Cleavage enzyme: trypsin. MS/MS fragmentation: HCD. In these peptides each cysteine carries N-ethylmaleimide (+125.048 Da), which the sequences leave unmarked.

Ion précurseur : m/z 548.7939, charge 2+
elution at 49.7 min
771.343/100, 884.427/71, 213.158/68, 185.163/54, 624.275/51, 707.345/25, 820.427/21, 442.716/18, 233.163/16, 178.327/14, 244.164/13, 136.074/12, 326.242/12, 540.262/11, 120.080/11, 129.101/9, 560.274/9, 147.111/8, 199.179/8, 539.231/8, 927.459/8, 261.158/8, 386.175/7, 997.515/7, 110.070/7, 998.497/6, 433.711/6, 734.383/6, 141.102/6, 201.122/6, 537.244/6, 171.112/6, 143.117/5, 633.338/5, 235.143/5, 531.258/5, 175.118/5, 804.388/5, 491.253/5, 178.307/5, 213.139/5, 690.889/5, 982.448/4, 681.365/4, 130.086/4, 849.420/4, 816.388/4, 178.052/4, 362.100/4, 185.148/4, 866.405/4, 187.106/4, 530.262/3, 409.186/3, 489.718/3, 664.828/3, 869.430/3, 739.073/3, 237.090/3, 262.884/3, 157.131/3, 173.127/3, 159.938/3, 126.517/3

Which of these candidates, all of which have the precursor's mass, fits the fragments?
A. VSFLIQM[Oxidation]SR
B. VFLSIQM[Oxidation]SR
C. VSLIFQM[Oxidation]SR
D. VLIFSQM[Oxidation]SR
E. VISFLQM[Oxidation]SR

Pick D, VLIFSQM[Oxidation]SR. The matched b and y ions number 5 for A, 4 for B, 5 for C, 11 for D and 7 for E.

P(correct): 99%
What each peak is:
771.343 y6
884.427 y7
213.158 b2
185.163 a2
624.275 y5
707.345 y6-CH4SO
820.427 y7-CH4SO
442.716 y7^2+
233.163 int IF-CO
326.242 b3
120.080 immonium F
560.274 y5-CH4SO
261.158 int IF
386.175 y6^2+
997.515 y8
433.711 y7-H2O^2+
537.244 y4
175.118 y1
866.405 y7-H2O
409.186 y3